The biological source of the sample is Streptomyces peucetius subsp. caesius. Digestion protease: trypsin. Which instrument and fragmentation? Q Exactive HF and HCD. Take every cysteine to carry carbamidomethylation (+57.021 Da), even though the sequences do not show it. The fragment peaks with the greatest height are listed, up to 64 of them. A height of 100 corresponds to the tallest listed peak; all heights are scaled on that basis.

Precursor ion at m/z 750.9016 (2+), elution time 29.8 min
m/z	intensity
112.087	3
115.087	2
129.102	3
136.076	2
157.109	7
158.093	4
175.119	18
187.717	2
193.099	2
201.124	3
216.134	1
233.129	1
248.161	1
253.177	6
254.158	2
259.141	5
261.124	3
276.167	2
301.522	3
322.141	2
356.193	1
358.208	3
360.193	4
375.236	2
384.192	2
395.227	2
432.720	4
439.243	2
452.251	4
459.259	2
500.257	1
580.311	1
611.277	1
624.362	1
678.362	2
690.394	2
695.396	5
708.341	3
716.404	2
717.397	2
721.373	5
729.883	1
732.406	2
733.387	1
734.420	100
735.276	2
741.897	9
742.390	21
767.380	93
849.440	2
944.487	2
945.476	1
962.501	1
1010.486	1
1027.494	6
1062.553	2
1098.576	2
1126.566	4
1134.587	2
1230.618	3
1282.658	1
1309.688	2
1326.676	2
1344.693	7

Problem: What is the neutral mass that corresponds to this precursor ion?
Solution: Taking the proton mass 1.00728 off the m/z and then multiplying by 2 gives 1499.789 Da.

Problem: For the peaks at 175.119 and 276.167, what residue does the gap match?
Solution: A residue mass of 101.048, that of threonine (T), matches the observed gap of 101.048.

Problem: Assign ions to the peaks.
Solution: R-NH3 immonium (112.087) | Y immonium (136.076) | y1-H2O+ (157.109) | y1-NH3+ (158.093) | y1+ (175.119) | VT internal (201.124) | PY-CO internal (233.129) | b2+ (254.158) | y2-NH3+ (259.141) | PY internal (261.124) | y2+ (276.167) | y3-NH3+ (358.208) | PYV internal (360.193) | y3+ (375.236) | b7++ (384.192) | b8++ (432.720) | b4+ (439.243) | PYVV internal (459.259) | PNANVD internal (611.277) | y6-H2O+ (716.404) | y6-NH3+ (717.397) | y6+ (734.420) | precursor-H2O++ (741.897) | precursor-NH3++ (742.390) | b7+ (767.380) | y7+ (849.440) | b9-NH3+ (1010.486) | b9+ (1027.494) | y9+ (1062.553) | a10+ (1098.576) | b10+ (1126.566) | y11-NH3+ (1230.618) | b12+ (1326.676) | y12+ (1344.693)

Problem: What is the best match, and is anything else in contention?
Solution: RPNANVDPYVVTR - secure, 99%